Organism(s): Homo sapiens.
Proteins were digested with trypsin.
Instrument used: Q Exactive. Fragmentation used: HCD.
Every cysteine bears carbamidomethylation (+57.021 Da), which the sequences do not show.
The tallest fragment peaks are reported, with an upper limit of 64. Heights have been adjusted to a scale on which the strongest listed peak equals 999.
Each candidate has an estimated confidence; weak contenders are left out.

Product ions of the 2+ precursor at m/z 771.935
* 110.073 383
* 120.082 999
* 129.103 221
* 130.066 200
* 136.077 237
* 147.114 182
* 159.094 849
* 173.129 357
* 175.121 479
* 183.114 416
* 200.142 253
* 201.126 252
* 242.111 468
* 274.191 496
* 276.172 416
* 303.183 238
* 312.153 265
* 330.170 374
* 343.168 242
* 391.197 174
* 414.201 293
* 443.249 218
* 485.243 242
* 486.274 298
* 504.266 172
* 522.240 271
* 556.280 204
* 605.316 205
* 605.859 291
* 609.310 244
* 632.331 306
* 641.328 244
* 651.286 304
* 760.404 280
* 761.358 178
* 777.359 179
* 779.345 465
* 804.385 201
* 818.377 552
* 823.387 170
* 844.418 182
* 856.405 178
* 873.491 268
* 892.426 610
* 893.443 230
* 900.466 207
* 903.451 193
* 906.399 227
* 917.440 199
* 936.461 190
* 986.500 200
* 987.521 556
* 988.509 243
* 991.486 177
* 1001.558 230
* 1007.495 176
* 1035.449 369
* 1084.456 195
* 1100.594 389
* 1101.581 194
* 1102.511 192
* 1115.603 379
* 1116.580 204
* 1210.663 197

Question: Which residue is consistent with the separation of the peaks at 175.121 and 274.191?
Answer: The gap is 99.070, which matches valine (V), residue mass 99.068.

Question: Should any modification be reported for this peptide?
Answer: Negative.

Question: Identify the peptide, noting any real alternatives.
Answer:
- ISEILSESVVPDVR	99%

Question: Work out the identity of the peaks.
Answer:
  173.129 a2
  175.121 y1
  183.114 b2-H2O
  201.126 b2
  274.191 y2
  330.170 b3
  486.274 y4
  987.521 y9

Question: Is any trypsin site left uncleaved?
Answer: Missed cleavages: none.

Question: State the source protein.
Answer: SWI/SNF-related matrix-associated actin-dependent regulator of chromatin subfamily E member 1 (SMARCE1, Q969G3), residues 203 to 216.

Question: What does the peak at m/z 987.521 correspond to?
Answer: The signal at m/z 987.521 is annotated y9: the last 9 residues (SESVVPDVR), charge 1+.

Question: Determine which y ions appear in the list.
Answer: y1, y2, y4 and y9.